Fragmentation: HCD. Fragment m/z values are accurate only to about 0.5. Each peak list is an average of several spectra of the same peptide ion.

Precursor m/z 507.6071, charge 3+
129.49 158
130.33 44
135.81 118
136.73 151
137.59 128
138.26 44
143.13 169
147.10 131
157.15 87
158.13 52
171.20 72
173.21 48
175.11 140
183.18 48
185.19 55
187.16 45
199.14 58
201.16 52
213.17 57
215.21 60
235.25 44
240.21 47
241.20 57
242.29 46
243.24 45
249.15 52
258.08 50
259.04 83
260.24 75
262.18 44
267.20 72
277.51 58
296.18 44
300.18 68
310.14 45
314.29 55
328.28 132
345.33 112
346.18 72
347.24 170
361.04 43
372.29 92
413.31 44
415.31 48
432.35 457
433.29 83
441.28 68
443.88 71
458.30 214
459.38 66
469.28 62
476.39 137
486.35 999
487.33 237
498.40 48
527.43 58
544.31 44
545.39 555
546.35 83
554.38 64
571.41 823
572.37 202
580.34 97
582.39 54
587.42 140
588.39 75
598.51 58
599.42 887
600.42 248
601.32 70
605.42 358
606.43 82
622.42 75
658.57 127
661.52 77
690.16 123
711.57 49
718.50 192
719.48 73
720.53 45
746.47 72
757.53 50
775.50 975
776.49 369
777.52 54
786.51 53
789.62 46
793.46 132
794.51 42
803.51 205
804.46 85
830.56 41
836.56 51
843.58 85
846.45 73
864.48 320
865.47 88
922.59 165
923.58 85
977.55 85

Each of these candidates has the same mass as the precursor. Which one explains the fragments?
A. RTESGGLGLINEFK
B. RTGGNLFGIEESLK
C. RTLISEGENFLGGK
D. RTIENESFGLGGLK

B, RTGGNLFGIEESLK. Tally of matched b and y ions: 4 for A, 21 for B, 8 for C and 13 for D.

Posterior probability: 99%
Explained peaks: 486.35 (b5), 775.50 (y7), 599.42 (b6), 571.41 (a6), 776.49 (y7 M+1), 605.42 (y5), 600.42 (b6 M+1), 487.33 (b5 M+1), 458.30 (y4-H2O or a5), 803.51 (b8), 718.50 (y6), 347.24 (y3), 922.59 (y8), 587.42 (y5-H2O), 476.39 (y4), 147.10 (y1), 372.29 (b4), 923.58 (y8 M+1), 804.46 (b8 M+1), 606.43 (y5 M+1), 719.48 (y6 M+1), 746.47 (b7), 469.28 (b5-NH3), 241.20 (b2-NH3), 582.39 (b6-NH3), 240.21 (b2-H2O)